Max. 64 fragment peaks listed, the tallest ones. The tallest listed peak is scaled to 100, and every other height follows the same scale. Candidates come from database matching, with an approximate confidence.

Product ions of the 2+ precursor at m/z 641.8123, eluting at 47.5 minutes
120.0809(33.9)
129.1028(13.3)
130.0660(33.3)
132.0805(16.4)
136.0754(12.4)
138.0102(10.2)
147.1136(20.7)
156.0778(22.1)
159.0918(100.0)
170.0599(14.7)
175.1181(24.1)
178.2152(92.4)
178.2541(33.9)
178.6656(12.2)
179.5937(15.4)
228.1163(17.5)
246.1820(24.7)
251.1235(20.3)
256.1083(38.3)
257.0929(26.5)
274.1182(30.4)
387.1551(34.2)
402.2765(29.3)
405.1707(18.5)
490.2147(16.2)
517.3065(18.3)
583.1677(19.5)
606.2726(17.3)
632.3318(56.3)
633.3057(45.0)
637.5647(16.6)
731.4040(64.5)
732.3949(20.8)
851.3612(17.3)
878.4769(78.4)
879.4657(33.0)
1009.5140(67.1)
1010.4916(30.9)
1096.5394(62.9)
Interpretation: WSMFVDDGVVK [99%]
Modified residues: none | Monoisotopic mass: 1281.6064 Da | Precursor error: +2.9 ppm | Share of listed intensity explained: 58% | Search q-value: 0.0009
Annotation: 120.0809 [immonium F], 129.1028 [y1-H2O], 147.1136 [y1], 159.0918 [immonium W], 246.1820 [y2], 256.1083 [b2-H2O], 274.1182 [b2], 387.1551 [b3-H2O], 402.2765 [y4], 405.1707 [b3], 517.3065 [y5], 632.3318 [y6], 633.3057 [p-NH3++], 731.4040 [y7], 878.4769 [y8], 1009.5140 [y9], 1096.5394 [y10]

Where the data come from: The sample under study is from Pyropia haitanensis. Experimental condition: material: thalli; treatment: hydrated (control). The proteins had been digested by trypsin. MS instrument: Orbitrap Fusion Lumos | fragmentation: HCD.